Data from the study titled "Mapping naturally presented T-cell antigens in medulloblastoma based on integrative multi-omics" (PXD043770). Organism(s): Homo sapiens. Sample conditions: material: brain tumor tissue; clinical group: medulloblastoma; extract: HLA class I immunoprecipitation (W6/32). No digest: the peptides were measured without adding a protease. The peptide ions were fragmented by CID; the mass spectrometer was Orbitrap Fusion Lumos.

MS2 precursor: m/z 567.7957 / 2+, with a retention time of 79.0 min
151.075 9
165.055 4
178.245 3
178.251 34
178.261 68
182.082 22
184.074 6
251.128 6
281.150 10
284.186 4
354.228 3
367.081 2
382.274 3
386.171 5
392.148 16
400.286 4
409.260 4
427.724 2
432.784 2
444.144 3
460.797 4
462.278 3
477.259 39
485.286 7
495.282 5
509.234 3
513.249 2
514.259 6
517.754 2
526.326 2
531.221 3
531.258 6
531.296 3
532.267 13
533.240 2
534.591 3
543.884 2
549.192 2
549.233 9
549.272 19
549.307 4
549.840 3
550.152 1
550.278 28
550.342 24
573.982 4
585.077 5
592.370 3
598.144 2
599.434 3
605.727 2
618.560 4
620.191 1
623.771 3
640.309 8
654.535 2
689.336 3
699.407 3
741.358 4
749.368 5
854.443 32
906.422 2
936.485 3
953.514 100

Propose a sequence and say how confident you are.
  PIWNETLVY	99%

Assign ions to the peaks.
| m/z | ion |
|---|---|
| 182.082 | y1 |
| 281.150 | y2 |
| 495.282 | y4 |
| 640.309 | b5 |
| 741.358 | b6 |
| 854.443 | b7 |
| 953.514 | b8 |
| 936.485 | b8-17 |
| 531.221 | int(WNET) |